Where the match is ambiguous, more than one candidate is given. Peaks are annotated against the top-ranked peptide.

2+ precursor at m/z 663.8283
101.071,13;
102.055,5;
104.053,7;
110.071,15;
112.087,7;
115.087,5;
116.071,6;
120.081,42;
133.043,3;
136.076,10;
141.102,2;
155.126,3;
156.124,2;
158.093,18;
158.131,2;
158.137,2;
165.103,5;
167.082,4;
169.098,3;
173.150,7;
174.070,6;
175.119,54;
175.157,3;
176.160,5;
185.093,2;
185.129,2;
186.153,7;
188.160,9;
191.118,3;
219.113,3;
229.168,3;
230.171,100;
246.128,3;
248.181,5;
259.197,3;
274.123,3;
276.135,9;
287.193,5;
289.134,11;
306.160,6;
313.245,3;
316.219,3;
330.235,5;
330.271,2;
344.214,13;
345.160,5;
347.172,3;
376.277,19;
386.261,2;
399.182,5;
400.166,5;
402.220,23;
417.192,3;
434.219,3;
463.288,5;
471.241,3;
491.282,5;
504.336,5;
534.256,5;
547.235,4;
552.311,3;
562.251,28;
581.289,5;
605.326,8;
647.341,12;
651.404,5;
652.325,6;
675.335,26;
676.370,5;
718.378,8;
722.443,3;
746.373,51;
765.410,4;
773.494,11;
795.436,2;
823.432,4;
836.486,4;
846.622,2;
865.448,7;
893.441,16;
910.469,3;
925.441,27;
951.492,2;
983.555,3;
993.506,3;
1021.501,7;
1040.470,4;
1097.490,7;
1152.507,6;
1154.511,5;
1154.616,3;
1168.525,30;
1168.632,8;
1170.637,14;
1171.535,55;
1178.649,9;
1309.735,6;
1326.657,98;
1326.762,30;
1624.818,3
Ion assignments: y(1) = 175.119 | y(2) = 306.160 | y(3) = 434.219 | y(4) = 581.289 | y(5) = 652.325 | y(6) = 765.410 | y(7) = 925.441 | y(8) = 1040.470 | b(1) = 287.193 | b(2) = 402.220 | b(3) = 562.251 | b(4) = 675.335 | b(5) = 746.373 | b(6) = 893.441 | b(7) = 1021.501 | y(1)-NH3 = 158.093 | y(2)-NH3 = 289.134 | y(3)-NH3 = 417.192 | a(1) = 259.197 | a(3) = 534.256 | a(4) = 647.341 | a(5) = 718.378 | a(6) = 865.448 | a(7) = 993.506 | precursor = 1326.657 | int. C(+57.02)LA = 345.160 | int. AFQ = 347.172 | imm. Q = 101.071 | imm. M = 104.053 | imm. R-NH3 = 112.087 | imm. F = 120.081 | imm. C(cam) = 133.043 | intact tag = 230.171
Putative peptide: (+229.16)-GDC(+57.02)LAFQMR (prob. 99%)
Bonds covered: 8 of 8; Species: Homo sapiens; Order not shown by the fragments: none

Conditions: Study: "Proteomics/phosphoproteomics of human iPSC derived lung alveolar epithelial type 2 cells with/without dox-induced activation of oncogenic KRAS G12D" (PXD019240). Species sampled: Homo sapiens. Sample conditions: strain: iPSC line with NKX2-1 GFP and SFTPC tdTomato reporters; material: iPSC-derived alveolar epithelial type 2 cells; genotype: doxycycline-inducible KRAS G12D in AAVS1; extract: whole proteome; tmt mix: doxycycline vs vehicle. enzyme=trypsin. MS instrument: Q Exactive HF-X. Fragment peaks have been charge-reduced to 1+ wherever their charge could be determined.